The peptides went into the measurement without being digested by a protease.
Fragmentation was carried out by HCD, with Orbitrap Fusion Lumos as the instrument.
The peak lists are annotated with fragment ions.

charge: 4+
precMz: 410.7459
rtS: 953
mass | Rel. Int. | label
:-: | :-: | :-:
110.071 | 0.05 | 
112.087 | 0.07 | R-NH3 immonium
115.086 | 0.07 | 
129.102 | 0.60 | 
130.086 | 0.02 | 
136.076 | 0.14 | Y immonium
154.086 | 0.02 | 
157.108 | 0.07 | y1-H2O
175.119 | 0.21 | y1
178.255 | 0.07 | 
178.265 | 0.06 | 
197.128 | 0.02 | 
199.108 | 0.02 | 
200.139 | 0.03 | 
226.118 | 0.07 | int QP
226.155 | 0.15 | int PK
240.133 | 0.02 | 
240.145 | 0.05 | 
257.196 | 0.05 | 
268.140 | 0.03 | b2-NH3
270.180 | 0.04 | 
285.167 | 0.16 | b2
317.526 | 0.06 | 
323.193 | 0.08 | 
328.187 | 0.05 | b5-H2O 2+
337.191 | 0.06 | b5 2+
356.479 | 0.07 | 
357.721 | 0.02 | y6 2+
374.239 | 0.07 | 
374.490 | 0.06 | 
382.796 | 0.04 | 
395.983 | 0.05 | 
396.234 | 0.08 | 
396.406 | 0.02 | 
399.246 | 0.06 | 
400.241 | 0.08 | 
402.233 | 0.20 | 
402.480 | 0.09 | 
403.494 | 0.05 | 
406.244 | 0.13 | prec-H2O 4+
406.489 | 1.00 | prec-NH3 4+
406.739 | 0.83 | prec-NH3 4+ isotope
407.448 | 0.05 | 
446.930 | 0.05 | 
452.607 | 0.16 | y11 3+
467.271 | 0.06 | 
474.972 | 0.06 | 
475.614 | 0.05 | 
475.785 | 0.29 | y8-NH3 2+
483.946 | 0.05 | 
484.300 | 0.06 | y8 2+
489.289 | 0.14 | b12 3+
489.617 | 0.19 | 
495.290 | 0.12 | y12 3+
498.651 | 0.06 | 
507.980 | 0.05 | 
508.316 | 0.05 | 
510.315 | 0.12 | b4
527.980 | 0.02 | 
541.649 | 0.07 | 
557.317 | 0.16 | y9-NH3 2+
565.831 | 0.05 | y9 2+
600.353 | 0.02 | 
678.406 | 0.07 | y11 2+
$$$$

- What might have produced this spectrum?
  - RQPKYPRKSAPRR: almost certain, 99%

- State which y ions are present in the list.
  y1, y6, y8, y9, y11 and y12.

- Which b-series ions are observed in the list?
  b2, b4, b5 and b12.

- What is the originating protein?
  Large ribosomal subunit protein uL23 (RPL23A, P62750), residues 56 to 68.